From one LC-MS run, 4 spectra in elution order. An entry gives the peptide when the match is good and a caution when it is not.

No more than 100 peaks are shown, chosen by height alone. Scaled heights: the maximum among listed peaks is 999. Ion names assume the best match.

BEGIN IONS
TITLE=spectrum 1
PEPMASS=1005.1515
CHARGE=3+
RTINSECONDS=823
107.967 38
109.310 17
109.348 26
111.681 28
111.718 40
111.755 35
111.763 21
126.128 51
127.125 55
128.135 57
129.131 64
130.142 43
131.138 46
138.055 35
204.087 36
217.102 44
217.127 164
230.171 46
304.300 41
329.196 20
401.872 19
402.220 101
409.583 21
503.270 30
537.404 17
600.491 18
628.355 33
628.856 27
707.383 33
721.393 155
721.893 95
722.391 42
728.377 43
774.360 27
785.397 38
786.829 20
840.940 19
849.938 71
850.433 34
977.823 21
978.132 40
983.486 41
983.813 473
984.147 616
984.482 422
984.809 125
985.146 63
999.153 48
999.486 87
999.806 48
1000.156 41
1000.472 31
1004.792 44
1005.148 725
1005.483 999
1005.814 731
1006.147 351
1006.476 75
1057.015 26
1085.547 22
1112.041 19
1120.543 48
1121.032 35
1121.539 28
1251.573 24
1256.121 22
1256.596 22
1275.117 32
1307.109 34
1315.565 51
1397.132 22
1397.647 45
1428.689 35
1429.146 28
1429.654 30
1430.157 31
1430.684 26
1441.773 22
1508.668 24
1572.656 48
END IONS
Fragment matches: 126.13 tag reporter, 127.13 tag reporter, 128.14 tag reporter, 129.13 tag reporter, 130.14 tag reporter, 131.14 tag reporter, 230.17 intact tag, 329.20 y3, 402.22 b2, 503.27 b3, 628.36 b9 2+, 628.86 b9 2+ 13C, 721.39 b11 2+, 721.89 b11 2+ 13C, 722.39 b11 2+ 13C2, 728.38 b6, 774.36 y7, 785.40 b7, 786.83 y16 2+, 840.94 b14-H2O 2+, 849.94 b14 2+, 850.43 b14 2+ 13C, 983.81 parent-CH4SO 3+, 984.15 parent-CH4SO 3+ 13C, 984.48 parent-CH4SO 3+ 13C2, 984.81 parent-CH4SO 3+ 13C3, 999.15 parent-H2O 3+, 999.49 parent-H2O 3+ 13C, 1005.15 parent 3+, 1005.48 parent 3+ 13C, 1005.81 parent 3+ 13C2, 1006.15 parent 3+ 13C3, 1112.04 b20-NH3 2+, 1120.54 b20 2+, 1251.57 y13-CH4SO, 1315.57 y13, 1441.77 b11, 1508.67 y16-CH4SO, 1572.66 y16
Ranking:
#1 [+229.1629]-GDTGPAGP[+15.9949]K[+229.1629]GEP[+15.9949]GSP[+15.9949]GENGAP[+15.9949]GQM[+15.9949]GPR 0.35
#2 something else 0.65

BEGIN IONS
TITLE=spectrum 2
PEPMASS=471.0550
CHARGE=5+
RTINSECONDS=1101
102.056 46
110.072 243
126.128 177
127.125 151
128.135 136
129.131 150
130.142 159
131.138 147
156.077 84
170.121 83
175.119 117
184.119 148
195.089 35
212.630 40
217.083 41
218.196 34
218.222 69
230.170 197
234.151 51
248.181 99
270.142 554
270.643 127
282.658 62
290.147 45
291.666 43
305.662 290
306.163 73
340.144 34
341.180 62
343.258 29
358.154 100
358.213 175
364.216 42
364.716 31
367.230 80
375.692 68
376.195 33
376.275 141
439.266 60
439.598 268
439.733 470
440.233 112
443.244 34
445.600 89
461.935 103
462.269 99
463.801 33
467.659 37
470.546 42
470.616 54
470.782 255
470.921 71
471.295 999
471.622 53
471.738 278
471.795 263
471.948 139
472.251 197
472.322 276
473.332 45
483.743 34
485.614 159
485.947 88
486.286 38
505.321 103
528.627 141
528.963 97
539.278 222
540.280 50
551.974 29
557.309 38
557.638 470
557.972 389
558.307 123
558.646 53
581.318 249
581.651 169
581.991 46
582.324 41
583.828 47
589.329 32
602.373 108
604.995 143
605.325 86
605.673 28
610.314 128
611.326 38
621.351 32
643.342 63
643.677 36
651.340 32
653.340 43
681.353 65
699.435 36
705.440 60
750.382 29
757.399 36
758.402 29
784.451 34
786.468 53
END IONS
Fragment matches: 102.06 immonium E, 110.07 immonium H, 126.13 tag reporter, 127.13 tag reporter, 128.14 tag reporter, 129.13 tag reporter, 130.14 tag reporter, 131.14 tag reporter, 184.12 b1 2+, 212.63 b2 2+, 217.08 internal-SE, 230.17 intact tag, 270.14 b3 2+, 270.64 b3 2+ 13C, 305.66 b4 2+, 306.16 b4 2+ 13C, 341.18 b5 2+, 367.23 b1, 375.69 b6-H2O 2+, 376.20 b6-H2O 2+ 13C, 376.28 y1, 461.94 y8 3+, 462.27 y8 3+ 13C, 485.61 y9 3+, 485.95 y9 3+ 13C, 486.29 y9 3+ 13C2, 505.32 y2, 528.63 y10 3+, 528.96 y10 3+ 13C, 539.28 b3, 540.28 b3 13C, 557.64 y11 3+, 557.97 y11 3+ 13C, 558.31 y11 3+ 13C2, 558.65 y11 3+ 13C3, 581.32 y12 3+, 581.65 y12 3+ 13C, 581.99 y12 3+ 13C2, 582.32 a4, 605.00 y13 3+, 605.33 y13 3+ 13C, 610.31 b4, 643.34 y14 3+, 643.68 y14 3+ 13C, 681.35 b5, 705.44 y4, 750.38 b6-H2O
Ranking:
#1 [+229.1629]-HGDAASEAPSK[+229.1629]DTVEK[+229.1629], carrying a sodium ion in place of a proton (+21.982 Da) at an undetermined site 0.90
Protein's organism: Rattus norvegicus

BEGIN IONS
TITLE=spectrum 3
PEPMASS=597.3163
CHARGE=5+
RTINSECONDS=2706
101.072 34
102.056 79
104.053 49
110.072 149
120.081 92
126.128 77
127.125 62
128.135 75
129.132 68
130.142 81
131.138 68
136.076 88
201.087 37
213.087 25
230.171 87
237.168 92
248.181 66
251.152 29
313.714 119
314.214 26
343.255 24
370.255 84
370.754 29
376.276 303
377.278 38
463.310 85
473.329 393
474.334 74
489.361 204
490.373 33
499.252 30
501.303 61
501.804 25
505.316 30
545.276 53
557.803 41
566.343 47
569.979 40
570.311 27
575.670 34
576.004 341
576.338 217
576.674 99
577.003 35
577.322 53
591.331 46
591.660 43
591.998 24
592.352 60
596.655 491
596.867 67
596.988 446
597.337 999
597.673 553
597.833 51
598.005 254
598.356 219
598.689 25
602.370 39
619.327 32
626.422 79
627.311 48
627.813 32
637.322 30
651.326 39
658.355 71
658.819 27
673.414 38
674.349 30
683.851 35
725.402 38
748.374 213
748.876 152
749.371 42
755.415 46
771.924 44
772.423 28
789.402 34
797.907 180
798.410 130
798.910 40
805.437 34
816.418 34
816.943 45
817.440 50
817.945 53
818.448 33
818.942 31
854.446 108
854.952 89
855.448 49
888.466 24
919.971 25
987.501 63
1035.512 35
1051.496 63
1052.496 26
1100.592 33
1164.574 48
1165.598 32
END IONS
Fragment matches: 101.07 immonium Q, 102.06 immonium E, 104.05 immonium M, 110.07 immonium H, 126.13 tag reporter, 127.13 tag reporter, 128.14 tag reporter, 129.13 tag reporter, 130.14 tag reporter, 131.14 tag reporter, 136.08 immonium Y, 230.17 intact tag, 237.17 y2 2+, 376.28 y1, 377.28 y1 13C, 473.33 y2, 474.33 y2 13C, 499.25 b10 3+, 602.37 y3, 627.31 b8 2+, 627.81 b8 2+ 13C, 637.32 b14 3+, 673.41 y4, 683.85 b9 2+, 748.37 b10 2+, 748.88 b10 2+ 13C, 749.37 b10 2+ 13C2, 789.40 b11-NH3 2+, 797.91 b11 2+, 798.41 b11 2+ 13C, 798.91 b11 2+ 13C2, 854.45 b12 2+, 854.95 b12 2+ 13C, 855.45 b12 2+ 13C2, 919.97 b13 2+
Ranking:
#1 [+229.1629]-RPYPHDEELEVLMAAEAQAEPK[+229.1629] at M+1 0.99
PTMs: a TMT 6/10/11-plex tag on the N-terminus and a TMT 6/10/11-plex tag on K22; Bonds covered: 11 of 21; Protein's organism: Rattus norvegicus; Order taken from the database: R1-E8, A15-Q18

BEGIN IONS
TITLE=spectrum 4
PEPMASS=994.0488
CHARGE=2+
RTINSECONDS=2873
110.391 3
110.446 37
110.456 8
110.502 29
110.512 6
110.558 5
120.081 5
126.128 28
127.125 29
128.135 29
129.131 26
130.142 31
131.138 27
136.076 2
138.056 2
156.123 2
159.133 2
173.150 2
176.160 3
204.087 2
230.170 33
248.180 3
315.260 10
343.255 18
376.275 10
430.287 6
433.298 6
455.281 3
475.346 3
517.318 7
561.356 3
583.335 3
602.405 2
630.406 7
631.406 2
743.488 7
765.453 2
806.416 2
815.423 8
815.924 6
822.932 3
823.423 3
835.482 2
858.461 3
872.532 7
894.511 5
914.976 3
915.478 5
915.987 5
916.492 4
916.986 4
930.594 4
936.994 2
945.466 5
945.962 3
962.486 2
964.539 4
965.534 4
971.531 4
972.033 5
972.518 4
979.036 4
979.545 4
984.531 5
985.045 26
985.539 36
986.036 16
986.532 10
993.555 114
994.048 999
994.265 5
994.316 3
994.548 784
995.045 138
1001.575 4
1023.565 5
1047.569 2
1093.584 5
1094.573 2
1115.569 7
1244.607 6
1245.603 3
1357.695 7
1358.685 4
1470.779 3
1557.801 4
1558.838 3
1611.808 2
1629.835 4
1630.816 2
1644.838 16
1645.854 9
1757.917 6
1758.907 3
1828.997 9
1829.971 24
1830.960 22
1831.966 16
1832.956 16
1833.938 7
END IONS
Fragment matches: 120.08 immonium F, 126.13 tag reporter, 127.13 tag reporter, 128.14 tag reporter, 129.13 tag reporter, 130.14 tag reporter, 131.14 tag reporter, 230.17 intact tag, 315.26 a1, 343.26 b1, 376.28 y1, 430.29 b2, 433.30 y2, 517.32 b3, 561.36 y3, 602.41 a4, 630.41 b4, 631.41 b4 13C, 743.49 b5, 822.93 y12 2+, 872.53 b6, 964.54 y6, 985.05 parent-H2O 2+, 985.54 parent-NH3 2+, 986.04 parent-NH3 2+ 13C, 986.53 parent-NH3 2+ 13C2, 994.05 parent 2+, 994.55 parent 2+ 13C, 995.05 parent 2+ 13C2, 1023.57 b7, 1115.57 y7, 1244.61 y8, 1245.60 y8 13C, 1357.70 y9, 1470.78 y10, 1557.80 y11, 1611.81 b12, 1644.84 y12, 1645.85 y12 13C
Ranking:
#1 [+229.1629]-ISSLLEEQFQQGK[+229.1629] plus a sodium ion in place of a proton (+21.982 Da), site not determined 0.90

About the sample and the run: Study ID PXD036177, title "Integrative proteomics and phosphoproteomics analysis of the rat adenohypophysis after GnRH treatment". Sampled organism(s): Rattus norvegicus. The study asks how gonadotropin-releasing hormone (GnRH) stimulation changes protein abundance and protein phosphorylation in the rat adenohypophysis, in relation to FSH synthesis and secretion. Male rats received a GnRH analog (gonadorelin) or served as negative controls, three pooled replicates per group. Samples were TMT-labelled, combined, fractionated by high-pH HPLC and analysed for the proteome and an IMAC-enriched phosphoproteome. Recorded for this sample: material: adenohypophysis; multiplexed conditions: negative control and GnRH (gonadorelin) treated. Protease for the digest: trypsin. Which instrument and fragmentation? Q Exactive HF and HCD.